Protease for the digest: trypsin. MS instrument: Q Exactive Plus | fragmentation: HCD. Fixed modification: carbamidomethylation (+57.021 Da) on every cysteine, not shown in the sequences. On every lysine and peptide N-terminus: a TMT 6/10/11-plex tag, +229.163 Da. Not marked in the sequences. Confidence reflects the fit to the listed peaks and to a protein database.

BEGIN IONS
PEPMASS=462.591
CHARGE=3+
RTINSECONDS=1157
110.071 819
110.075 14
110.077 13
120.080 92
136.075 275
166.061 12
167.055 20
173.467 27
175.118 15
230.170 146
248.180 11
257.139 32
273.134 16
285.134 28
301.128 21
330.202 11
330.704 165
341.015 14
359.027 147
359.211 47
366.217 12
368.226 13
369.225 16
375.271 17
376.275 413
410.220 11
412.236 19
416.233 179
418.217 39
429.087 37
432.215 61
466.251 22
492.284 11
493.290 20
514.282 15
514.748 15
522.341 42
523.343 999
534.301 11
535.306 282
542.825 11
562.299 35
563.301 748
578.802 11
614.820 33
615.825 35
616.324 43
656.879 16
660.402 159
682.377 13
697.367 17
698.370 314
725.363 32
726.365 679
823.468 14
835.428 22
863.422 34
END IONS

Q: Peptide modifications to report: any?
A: No.

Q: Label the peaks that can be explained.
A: {"H immonium": 110.071, "F immonium": 120.080, "Y immonium": 136.075, "cleaved tag": 230.170, "internal HF-28": 257.139, "internal YH-28": 273.134, "internal HF": 285.134, "internal YH": 301.128, "y3(2+)": 330.704, "b1": 359.211, "y1": 376.275, "y4(2+)": 412.236, "b2": 416.233, "b5(2+)": 432.215, "y6(2+)": 514.282, "y2": 523.343, "a3": 535.306, "b3": 563.301, "y3": 660.402, "a4": 698.370, "b4": 726.365, "y4": 823.468, "a5": 835.428, "b5": 863.422}

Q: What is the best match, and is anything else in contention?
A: EGFYHFK, confident, 99%

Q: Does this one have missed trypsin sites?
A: No missed sites.

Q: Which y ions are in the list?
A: y1, y2, y3, y4 and y6.

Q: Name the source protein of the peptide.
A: Isocitrate lyase (CTHT_0010800, G0S0P9, Chaetomium thermophilum), residues 394 to 400.